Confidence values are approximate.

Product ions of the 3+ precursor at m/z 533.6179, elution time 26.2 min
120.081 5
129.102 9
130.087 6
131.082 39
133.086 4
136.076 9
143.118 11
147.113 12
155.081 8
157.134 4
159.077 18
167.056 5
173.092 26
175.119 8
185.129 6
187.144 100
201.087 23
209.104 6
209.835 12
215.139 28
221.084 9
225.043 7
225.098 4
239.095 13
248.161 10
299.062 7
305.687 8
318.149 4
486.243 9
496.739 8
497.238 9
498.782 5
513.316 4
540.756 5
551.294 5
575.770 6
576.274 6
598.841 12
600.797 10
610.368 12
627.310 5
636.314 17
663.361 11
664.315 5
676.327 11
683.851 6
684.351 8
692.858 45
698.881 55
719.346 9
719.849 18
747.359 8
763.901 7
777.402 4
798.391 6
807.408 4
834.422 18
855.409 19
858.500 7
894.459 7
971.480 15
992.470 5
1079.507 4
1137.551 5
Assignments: 147.113 y1; 248.161 y2; 664.315 y6; 777.402 y7; 834.422 y8; 971.480 y9; 486.243 y9^2; 600.797 y11^2; 636.314 y12^2; 692.858 y13^2; 215.139 b2; 129.102 y1-H2O; 130.087 y1-NH3; 627.310 y12-H2O^2; 683.851 y13-H2O^2; 684.351 y13-NH3^2; 187.144 a2
Call: TILATQHGLSAEETK (99%)
Chemical formula: C68H115N19O25 | Monoisotopic mass: 1597.8312 Da | Intensity explained: 39% | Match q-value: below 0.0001 | From protein: Aspartate-semialdehyde dehydrogenase (asd, Q0K8H1) | Protein positions: 202-216 | Observed mass: 1597.832 Da
Another precursor seems to contribute: SASSLASHGGGYFQAR [z=3] - 159.077 b2; 175.119 y1; 798.391 y7; 855.409 y8; 992.470 y9; 1079.507 y10

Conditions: Sample origin: Cupriavidus necator H16. The sample: strain: H16 (DSM 428); genome: GCA_000009285.2; material: whole cells; setting: chemostat steady state; medium: minimal medium, ammonium limitation (fructose carbon source); dilution rate: 0.25 per hour. Peptides were produced with trypsin as the protease. Instrument: Q Exactive HF (fragmentation by HCD).